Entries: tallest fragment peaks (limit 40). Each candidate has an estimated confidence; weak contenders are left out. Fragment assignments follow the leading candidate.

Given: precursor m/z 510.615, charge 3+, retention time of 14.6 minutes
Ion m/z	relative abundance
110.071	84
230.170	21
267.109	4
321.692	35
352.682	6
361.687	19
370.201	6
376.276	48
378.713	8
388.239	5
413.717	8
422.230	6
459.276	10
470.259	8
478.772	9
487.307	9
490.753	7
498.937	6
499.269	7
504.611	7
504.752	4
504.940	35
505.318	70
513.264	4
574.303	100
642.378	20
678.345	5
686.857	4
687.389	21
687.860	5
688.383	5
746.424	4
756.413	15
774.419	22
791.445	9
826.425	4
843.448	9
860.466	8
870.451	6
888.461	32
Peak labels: b4 574.303; H immonium 110.071; y2 505.318; y1 376.276; precursor-17(3+) 504.940; y3(2+) 321.692; b7 888.461; b6 774.419; b5 687.389; intact tag 230.170; y3 642.378; y4 756.413; b3 459.276; y2-18 487.307; y6(2+) 478.772; y5 843.448; y5-17(2+) 413.717; a7 860.466; y4(2+) 378.713; y6-17(2+) 470.259; precursor-18(3+) 504.611; y4-17(2+) 370.201; b7-18 870.451; y5(2+) 422.230; b2 388.239; b8(2+) 513.264; y5-17 826.425; a6 746.424; b8-17(2+) 504.752; HE internal 267.109
Proposed peptides: {"[+229.1629]-GTADLSNHEK[+229.1629]": 0.99}
PTMs: a TMT 6/10/11-plex tag on the N-terminus and a TMT 6/10/11-plex tag on K10; Molecular formula: C59[13C]8H110N16[15N]2O22; Share of listed intensity explained: 89%; Protein match: Sigma-54-dependent Fis family transcriptional regulator (EU348_13635, A0A411DP93); Position in protein: 313-322; Precursor neutral mass: 1528.823 Da

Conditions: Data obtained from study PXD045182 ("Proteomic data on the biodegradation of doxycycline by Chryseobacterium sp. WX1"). The biological material was derived from Chryseobacterium sp. P567. Sample conditions: strain: WX1; material: cells; time: 24 h; medium: doxycycline degradation medium. The protease here was trypsin. MS/MS on Orbitrap Exploris 480, fragmentation by HCD.